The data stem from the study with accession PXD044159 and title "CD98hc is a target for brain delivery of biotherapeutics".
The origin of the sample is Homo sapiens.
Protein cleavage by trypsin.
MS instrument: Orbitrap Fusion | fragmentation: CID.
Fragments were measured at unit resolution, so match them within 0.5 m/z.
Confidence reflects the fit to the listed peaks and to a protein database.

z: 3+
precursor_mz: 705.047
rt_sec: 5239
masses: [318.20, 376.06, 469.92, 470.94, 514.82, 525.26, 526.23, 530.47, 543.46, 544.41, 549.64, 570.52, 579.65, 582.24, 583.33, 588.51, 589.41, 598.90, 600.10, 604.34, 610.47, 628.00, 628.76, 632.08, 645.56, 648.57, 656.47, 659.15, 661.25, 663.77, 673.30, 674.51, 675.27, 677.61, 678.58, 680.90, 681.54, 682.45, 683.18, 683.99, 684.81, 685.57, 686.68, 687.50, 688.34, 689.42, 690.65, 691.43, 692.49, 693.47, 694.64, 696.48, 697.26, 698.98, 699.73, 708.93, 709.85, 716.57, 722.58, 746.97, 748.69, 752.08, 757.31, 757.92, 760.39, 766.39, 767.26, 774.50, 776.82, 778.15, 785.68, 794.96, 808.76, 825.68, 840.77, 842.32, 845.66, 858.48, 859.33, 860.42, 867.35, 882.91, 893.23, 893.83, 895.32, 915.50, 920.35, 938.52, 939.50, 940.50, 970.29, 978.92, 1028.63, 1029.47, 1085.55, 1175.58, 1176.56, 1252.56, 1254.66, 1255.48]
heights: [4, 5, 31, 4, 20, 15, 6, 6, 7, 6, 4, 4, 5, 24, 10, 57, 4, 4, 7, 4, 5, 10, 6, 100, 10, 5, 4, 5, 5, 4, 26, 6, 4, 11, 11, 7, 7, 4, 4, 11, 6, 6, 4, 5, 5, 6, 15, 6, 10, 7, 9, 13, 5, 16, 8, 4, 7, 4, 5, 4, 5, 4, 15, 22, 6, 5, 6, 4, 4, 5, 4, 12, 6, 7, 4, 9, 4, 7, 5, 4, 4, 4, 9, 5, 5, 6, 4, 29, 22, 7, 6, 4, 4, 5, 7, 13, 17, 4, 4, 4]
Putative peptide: [+229.1629]-SGLGSQVGLM[+15.9949]P[+15.9949]GSVGPVGPR
Match confidence: 90%
Elemental formula: C87[13C]4H154N25[15N]O29S | Intensity explained: 37% | Backbone bonds with an ion: 9 of 19 | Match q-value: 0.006 | Source protein: Collagen alpha-2(V) chain (COL5A2, P05997) | Position in protein: 202-221 | Neutral mass: 2112.119 Da | Order not shown by the fragments: S1-Q6, P11-G12, S13-V14, P16-V17, G18-R20
Peak annotations: 469.92 is y10²⁺, 514.82 is b9²⁺, 525.26 is y5, 582.24 is y6, 583.33 is y6 M+1, 588.51 is b10²⁺, 673.30 is b12²⁺, 677.61 is y14²⁺, 698.98 is precursor-H2O³⁺, 757.31 is b14-H2O²⁺, 794.96 is b15²⁺, 858.48 is b7, 893.23 is b17²⁺, 915.50 is b8, 938.52 is y10, 939.50 is y10 M+1, 1028.63 is b9, 1085.55 is y11, 1175.58 is b10